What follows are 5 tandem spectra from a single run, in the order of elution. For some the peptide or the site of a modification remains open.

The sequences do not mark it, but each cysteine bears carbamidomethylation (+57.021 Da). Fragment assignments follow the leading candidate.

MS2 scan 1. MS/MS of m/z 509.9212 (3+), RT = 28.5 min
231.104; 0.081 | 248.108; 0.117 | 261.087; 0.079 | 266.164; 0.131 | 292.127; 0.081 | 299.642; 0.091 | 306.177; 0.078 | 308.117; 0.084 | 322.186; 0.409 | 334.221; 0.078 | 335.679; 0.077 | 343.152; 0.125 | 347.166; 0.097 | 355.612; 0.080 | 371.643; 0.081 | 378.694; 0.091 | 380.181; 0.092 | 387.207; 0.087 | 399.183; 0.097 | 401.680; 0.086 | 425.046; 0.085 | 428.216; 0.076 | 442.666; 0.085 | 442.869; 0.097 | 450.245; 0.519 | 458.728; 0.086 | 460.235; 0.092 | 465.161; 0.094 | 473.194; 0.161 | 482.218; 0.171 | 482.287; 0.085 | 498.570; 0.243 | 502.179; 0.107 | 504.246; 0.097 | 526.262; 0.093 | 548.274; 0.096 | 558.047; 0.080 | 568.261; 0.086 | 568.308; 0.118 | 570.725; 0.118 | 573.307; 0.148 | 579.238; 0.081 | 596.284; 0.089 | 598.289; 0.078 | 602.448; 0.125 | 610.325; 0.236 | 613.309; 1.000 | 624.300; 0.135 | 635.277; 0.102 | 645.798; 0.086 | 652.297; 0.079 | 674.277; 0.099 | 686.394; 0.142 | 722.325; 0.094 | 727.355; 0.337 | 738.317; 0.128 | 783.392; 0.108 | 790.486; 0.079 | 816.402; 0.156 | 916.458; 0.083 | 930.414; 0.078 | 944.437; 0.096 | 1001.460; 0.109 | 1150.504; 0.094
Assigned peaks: y2 +FR at 322.186; y3 +Q at 450.245; y4 +Y at 613.309; y5 +N at 727.355; y4-NH3 at 596.284; y6-NH3++ at 399.183; y7-NH3 at 944.437; y8-NH3 at 1001.460; y10-NH3++ at 635.277; b7-H2O at 783.392; precursor-NH3+++ at 504.246; internal GFS at 292.127; internal HMGF at 473.194
Suggested sequence: IKHMGFSNYQFR - 0.90
Molecular formula: C70H102N20O17S | Calculated mass: 1526.7453 Da | Intensity explained: 38% | Precursor neutral mass: 1526.742 Da

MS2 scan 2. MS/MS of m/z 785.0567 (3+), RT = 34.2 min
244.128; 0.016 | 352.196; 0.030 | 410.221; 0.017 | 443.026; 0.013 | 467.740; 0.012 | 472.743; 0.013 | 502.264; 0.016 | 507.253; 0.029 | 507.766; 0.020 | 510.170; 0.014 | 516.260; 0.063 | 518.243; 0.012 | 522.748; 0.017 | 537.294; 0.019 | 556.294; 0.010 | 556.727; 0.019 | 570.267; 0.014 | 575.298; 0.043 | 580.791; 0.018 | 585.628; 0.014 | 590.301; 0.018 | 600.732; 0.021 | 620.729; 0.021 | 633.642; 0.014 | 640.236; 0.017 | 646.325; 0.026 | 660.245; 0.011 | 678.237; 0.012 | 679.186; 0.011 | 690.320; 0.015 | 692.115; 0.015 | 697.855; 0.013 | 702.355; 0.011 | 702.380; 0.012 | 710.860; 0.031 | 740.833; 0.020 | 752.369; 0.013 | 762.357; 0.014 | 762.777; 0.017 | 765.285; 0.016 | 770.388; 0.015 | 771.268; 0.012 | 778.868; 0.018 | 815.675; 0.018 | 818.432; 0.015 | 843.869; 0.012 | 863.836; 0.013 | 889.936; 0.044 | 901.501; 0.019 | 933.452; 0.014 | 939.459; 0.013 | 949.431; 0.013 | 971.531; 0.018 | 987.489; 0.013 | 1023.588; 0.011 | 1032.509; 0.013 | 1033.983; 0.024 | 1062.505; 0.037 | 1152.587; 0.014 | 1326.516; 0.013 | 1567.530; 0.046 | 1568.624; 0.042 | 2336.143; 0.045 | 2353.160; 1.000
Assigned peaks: y7 at 818.432; y8 +D at 933.452; y9 +E at 1062.505; y13++ at 762.357; b6 at 702.380; b9++ +GAN at 472.743; b10++ +S at 516.260; b12++ +FI at 646.325; b13++ +E at 710.860; b16++ +DKD at 889.936; y9-H2O++ at 522.748; b10-H2O++ at 507.253; b11-H2O++ at 580.791; b13-NH3++ at 702.355; precursor at 2353.160
Suggested sequence: RSHHALGANSFIEDKDTGELR - 0.90
Molecular formula: C99H157N33O34 | Calculated mass: 2352.1571 Da | Intensity explained: 61% | Precursor neutral mass: 2352.148 Da

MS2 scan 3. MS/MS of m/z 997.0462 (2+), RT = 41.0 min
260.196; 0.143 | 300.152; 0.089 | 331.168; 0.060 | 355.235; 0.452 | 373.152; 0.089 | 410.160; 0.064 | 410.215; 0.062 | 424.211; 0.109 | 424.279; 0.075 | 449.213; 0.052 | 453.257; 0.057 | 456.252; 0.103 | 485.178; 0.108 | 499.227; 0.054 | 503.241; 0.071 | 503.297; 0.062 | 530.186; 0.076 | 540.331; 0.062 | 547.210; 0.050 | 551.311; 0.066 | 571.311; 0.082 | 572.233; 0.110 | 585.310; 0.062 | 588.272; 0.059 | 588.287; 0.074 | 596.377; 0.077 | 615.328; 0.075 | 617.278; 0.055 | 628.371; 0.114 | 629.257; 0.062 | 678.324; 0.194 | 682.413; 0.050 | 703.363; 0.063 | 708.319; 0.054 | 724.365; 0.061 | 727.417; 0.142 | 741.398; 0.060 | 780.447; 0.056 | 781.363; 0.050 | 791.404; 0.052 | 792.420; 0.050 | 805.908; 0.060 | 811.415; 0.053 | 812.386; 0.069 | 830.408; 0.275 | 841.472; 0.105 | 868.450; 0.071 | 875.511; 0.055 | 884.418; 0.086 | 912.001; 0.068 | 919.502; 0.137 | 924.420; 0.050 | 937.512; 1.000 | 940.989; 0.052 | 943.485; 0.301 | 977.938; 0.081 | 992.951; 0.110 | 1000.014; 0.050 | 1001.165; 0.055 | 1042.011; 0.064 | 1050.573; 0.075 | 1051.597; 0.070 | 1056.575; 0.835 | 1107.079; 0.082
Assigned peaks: y2 +LK at 260.196; y5 +RPD at 628.371; y8 +PPD at 937.512; y9 +I at 1050.573; y16++ at 912.001; b4 at 355.235; b8 at 830.408; b9 +L at 943.485; b10 +I at 1056.575; y8-H2O at 919.502; y14-NH3++ at 811.415; b8-H2O at 812.386; internal PPDRPD at 678.324
Suggested sequence: LGLAQMSELIPPDRPDLK - 0.90
Molecular formula: C88H149N23O27S | Calculated mass: 1992.0714 Da | Intensity explained: 51% | Precursor neutral mass: 1992.078 Da

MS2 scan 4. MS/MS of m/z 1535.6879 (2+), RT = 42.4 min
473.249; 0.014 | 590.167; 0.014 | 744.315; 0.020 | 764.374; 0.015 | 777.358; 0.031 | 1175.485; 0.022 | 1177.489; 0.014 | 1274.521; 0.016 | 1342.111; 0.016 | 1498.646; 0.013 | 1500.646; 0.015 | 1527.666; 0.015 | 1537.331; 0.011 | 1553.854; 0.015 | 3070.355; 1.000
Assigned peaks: y7 at 777.358; y13 at 1498.646; b4 at 473.249; b10 at 1175.485; b11 +V at 1274.521; precursor at 3070.355
Suggested sequence: LLDMLDEDDDVQAVYSNEDISDEDLAK - 0.60
Precursor neutral mass: 3069.361 Da

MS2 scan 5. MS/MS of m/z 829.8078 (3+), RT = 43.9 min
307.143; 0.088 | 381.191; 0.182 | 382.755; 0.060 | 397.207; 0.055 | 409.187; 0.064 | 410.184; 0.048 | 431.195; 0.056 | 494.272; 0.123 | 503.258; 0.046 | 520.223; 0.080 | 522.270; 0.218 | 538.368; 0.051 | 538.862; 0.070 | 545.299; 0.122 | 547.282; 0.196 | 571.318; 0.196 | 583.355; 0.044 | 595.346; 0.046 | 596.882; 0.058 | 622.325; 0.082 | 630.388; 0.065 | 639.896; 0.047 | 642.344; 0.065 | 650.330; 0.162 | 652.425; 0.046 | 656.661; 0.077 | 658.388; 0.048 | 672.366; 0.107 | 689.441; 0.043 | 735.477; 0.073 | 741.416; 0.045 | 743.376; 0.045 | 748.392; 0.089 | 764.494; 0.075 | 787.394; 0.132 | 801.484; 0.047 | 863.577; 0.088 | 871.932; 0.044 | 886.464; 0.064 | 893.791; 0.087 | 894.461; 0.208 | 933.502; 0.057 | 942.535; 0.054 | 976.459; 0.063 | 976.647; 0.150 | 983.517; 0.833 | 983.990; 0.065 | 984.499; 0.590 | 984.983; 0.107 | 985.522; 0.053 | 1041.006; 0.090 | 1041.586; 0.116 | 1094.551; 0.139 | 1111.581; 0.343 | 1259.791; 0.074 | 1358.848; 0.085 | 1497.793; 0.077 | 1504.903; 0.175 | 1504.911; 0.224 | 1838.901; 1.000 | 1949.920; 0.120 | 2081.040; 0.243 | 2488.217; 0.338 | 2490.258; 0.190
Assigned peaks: y5 at 571.318; y6 +T at 672.366; y7 +D at 787.394; y8 +V at 886.464; y9 +P at 983.517; y10 +Q at 1111.581; b8 at 764.494; b8++ at 382.755; b9 +V at 863.577; b10 +L at 976.647; b11++ +V at 538.368; b15 at 1504.911; b16++ +P at 801.484; y10-NH3 at 1094.551; y10-H2O++ at 547.282; b13-H2O at 1259.791; b13-H2O++ at 630.388; b14-H2O at 1358.848; internal PDLA at 397.207
Suggested sequence: VLKPGGVLVLVDSVQPVDTPDLAR - 0.90
Molecular formula: C112H191N29O34 | Calculated mass: 2486.4108 Da | Intensity explained: 34% | Precursor neutral mass: 2486.402 Da
Likely co-fragmented peptide: GFGFIQPEDGGQDVFVHIAAVER/3 at m/z 830.08, with b4 at 409.187; b5 at 522.270; b6 at 650.330; y6 at 658.388; y9 at 1041.586; y17 at 1838.901

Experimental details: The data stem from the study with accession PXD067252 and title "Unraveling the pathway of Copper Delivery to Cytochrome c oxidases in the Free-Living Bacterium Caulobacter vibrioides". The biological material was derived from Caulobacter vibrioides NA1000. Sample conditions: strain: NA1000; material: whole cells. Enzymatic digestion was performed using trypsin. The peptides were measured on timsTOF Pro.